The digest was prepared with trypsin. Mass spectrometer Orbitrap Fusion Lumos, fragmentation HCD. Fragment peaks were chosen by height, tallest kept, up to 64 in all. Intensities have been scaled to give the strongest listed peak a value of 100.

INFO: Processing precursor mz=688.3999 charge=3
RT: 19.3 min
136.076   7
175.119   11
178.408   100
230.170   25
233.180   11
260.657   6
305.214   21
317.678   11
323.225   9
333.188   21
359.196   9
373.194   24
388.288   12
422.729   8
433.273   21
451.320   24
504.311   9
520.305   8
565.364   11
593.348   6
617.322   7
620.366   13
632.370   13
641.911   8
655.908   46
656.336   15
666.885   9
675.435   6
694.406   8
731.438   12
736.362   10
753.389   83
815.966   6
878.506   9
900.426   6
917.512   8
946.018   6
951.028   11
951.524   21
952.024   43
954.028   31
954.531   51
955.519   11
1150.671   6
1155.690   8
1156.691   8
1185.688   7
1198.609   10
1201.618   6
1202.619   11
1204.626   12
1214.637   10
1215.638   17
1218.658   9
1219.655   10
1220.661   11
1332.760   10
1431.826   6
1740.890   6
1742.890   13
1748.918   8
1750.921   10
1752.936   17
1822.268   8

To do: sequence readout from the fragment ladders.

A precursor at m/z 688.3999 with charge 3+ means a neutral mass of 2062.178 Da.

Reading the y ions from the C-terminus, with water plus a proton (19.018) as the start:
y1 175.119: +156.101 = R
y3 333.188: +158.069 = maybe A + S, or G + T; order not shown
y 656.336: +323.148 = maybe H + W; order not shown
y 753.389: +97.053 = P
y 1185.688: +432.299 = K(+304.21)
y 1332.760: +147.072 = F
y 1431.826: +99.066 = V
Remainder from the last y ion to MH+: 631.36 = a gap, left open

b ladder from the N-terminus, baseline proton = 1.007:
b1 433.273: +432.266 = Q with the terminal +304.21
b2 504.311: +71.038 = A
b3 632.370: +128.059 = Q
b4 731.438: +99.068 = V
b5 878.506: +147.068 = F

Together the steps give [+304.2071]-QAQVFK[+304.2071]P(323.148 Da)(158.069 Da)R, with each open stretch written as its mass.

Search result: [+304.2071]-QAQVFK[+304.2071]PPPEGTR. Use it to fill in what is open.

323.148 = PPE (calculated 323.148)
158.069 = GT (calculated 158.069)
The peptide's calculated mass is 2062.182 Da.

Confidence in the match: 99%
Ions assigned: y1 at 175.119; tag ion at 305.214; y3 at 333.188; b1 at 433.273; b2 at 504.311; y8^2 at 593.348; b3 at 632.370; b6^2 at 655.908; y6 at 656.336; y9^2 at 666.885; b4 at 731.438; y7-NH3 at 736.362; y7 at 753.389; y12^2 at 815.966; b5 at 878.506; y8 at 1185.688; y9 at 1332.760; y10 at 1431.826